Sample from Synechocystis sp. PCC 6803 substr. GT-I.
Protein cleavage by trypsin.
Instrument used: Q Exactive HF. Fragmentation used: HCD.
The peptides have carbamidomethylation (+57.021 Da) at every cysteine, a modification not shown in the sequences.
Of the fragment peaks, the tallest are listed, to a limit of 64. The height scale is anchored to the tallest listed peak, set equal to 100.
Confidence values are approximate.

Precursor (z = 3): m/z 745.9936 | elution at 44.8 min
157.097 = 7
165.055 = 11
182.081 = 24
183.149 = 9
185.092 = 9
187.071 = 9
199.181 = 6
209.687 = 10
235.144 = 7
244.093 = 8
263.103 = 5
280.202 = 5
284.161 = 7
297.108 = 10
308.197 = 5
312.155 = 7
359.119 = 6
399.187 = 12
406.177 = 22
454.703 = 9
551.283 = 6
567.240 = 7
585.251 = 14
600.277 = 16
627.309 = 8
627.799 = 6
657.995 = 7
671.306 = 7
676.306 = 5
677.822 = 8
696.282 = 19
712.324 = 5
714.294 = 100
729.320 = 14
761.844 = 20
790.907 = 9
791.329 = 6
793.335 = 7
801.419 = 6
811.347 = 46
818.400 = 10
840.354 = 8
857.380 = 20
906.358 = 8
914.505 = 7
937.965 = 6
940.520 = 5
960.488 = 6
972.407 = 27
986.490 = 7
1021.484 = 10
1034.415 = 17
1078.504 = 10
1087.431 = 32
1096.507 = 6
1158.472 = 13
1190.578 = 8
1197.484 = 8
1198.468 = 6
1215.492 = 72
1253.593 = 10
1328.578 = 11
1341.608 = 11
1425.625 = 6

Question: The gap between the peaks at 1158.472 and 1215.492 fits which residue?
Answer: The peaks are 57.020 apart, matching glycine (G) with residue mass 57.021.

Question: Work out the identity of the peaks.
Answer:
y1 +Y: 182.081
y2 +D: 297.108
y4 +RF: 600.277
y5 +E: 729.320
y6 +Q: 857.380
y7 +D: 972.407
y8 +D: 1087.431
y9 +A: 1158.472
y10 +G: 1215.492
y11 +I: 1328.578
y12 +P: 1425.625
y13++ +P: 761.844
b2 +SP: 185.092
b3 +V: 284.161
b4 +D: 399.187
b6 +GE: 585.251
b7 +E: 714.294
b8 +P: 811.347
b10 +PI: 1021.484
b11 +G: 1078.504
y6-NH3: 840.354
y10-H2O: 1197.484
y10-NH3: 1198.468
b6-H2O: 567.240
b7-H2O: 696.282
b8-H2O: 793.335
a2: 157.097
int GE: 187.071
int DQ: 244.093
int FD: 263.103
int PPI: 308.197
int PVD: 312.155
int DDQ: 359.119
int PPIGAD: 551.283

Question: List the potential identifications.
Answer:
- SPVDGEEPPIGADDQERFDY (0.98)

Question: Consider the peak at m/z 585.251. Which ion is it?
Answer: Assignment for m/z 585.251: b6, i.e. the first 6 residues (SPVDGE), charge 1+.

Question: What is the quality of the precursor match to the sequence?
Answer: The error is -0.6 ppm relative to the theoretical m/z of 745.9941.

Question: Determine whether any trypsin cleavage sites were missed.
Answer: Yes: after R17 (1 in all).

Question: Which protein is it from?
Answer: Ycf66-like protein (slr0503, Q55823), residues 318 to 337.